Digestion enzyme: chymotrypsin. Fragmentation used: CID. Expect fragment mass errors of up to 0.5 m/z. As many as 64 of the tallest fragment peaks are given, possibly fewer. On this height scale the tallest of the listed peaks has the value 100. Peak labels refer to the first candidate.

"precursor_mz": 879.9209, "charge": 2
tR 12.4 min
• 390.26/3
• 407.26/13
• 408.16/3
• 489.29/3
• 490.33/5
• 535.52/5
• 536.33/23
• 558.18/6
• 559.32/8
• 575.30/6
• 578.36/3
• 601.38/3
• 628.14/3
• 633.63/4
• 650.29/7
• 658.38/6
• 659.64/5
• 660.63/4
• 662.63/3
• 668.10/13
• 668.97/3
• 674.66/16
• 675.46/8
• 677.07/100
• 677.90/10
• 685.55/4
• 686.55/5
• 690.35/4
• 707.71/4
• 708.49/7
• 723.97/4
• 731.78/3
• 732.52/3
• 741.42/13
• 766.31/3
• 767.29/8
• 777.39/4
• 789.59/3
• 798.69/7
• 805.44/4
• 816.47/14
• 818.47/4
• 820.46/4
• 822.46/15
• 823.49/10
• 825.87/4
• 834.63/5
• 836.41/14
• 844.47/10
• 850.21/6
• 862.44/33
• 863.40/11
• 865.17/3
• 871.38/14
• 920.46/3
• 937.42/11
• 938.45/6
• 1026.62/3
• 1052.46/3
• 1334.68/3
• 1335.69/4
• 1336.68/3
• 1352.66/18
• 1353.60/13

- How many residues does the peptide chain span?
  14 residues long.

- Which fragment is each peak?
  390.26: y3-NH3 | 407.26: y3 | 408.16: y3 13C | 575.30: y5-H2O | 578.36: b4 | 677.07: b11²⁺ | 777.39: y7 | 805.44: b6-NH3 | 822.46: b6 | 823.49: b6 13C | 920.46: y8-NH3 | 937.42: y8 | 938.45: y8 13C | 1334.68: b11-H2O | 1335.69: b11-NH3 | 1336.68: b11-NH3 13C | 1352.66: b11 | 1353.60: b11 13C

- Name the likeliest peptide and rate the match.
  HRKREDC(+57.02)SPADKPY
P(correct): 98%

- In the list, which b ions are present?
  b4, b6 and b11.

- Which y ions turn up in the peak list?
  y3, y7 and y8.

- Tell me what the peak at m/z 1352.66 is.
  The peak at m/z 1352.66 is assigned to b11, which represents the first 11 residues (HRKREDCSPAD), charge 1+.

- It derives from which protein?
  Carboxymethylenebutenolidase homolog (CMBL, Q96DG6), residues 216 to 229.